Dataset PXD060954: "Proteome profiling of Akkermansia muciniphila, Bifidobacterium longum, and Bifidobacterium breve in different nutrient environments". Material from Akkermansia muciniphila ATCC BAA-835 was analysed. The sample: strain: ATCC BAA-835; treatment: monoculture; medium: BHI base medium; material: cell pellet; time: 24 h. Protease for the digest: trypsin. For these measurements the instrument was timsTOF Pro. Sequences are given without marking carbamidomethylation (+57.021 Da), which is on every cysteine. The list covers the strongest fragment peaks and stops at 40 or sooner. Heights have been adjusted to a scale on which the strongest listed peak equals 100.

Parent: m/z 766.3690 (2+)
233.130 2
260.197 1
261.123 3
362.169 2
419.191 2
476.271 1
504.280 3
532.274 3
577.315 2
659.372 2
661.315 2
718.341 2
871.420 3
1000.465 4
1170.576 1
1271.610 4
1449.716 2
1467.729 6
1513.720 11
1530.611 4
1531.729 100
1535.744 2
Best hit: PYTGIEFM[Oxidation]TSELK
Reliability: 99%
Calculated monoisotopic mass: 1530.7276 Da
Precursor mass error: -2.7 ppm
Bond coverage: 8 of 12
Termini: one end was not made by the enzyme
Residues whose order the peaks leave open: P1-Y2, F7-M8, S10-E11, L12-K13
Ion assignments: p 1531.729, y(11) 1271.610, y(8) 1000.465, b(5) 532.274, y(7) 871.420, a(5) 504.280, b(2) 261.123, a(2) 233.130, b(6) 661.315, b(3) 362.169, b(4) 419.191, y(5) 577.315, y(4) 476.271, y(10) 1170.576, y(2) 260.197